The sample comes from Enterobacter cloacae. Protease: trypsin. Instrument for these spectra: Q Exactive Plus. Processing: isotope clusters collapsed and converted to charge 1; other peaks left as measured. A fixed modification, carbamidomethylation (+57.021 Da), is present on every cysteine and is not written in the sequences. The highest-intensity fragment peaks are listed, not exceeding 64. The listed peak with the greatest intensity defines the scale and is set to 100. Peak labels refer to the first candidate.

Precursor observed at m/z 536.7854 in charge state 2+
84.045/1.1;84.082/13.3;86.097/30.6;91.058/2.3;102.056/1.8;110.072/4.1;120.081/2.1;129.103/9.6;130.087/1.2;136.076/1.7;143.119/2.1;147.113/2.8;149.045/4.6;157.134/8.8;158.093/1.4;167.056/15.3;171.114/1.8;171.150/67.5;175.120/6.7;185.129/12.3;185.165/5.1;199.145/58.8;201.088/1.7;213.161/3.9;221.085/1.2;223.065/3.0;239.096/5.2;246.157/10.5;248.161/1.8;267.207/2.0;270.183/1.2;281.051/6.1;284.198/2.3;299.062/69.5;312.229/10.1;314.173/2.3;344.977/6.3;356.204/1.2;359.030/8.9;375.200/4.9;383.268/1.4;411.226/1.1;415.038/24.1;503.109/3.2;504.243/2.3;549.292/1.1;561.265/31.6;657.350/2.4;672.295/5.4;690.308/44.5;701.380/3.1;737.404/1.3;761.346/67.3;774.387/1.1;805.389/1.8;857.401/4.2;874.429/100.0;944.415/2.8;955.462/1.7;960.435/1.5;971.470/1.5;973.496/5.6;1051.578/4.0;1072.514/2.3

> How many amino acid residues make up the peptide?
10 residues long.

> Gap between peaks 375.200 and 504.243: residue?
The peaks are 129.043 apart, matching glutamate (E) with residue mass 129.043.

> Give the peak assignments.
- 175.120: y1 +R
- 246.157: y2 +A
- 375.200: y3 +E
- 504.243: y4 +E
- 561.265: y5 +G
- 690.308: y6 +E
- 761.346: y7 +A
- 874.429: y8 +L
- 973.496: y9 +V
- 199.145: b2 +VV
- 312.229: b3 +L
- 383.268: b4 +A
- 158.093: y1-NH3
- 672.295: y6-H2O
- 857.401: y8-NH3
- 171.150: a2
- 157.134: int(LA-CO)
- 185.129: int(LA)
- 185.165: int(VL-CO)
- 201.088: int(AE)
- 213.161: int(VL)
- 284.198: int(VLA)
- 314.173: int(LAE)
- 84.045: imm(E-H2O)
- 86.097: imm(L/I)
- 102.056: imm(E)

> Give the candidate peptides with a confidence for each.
  VVLAEGEEAR	99%

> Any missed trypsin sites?
Missed sites: 0.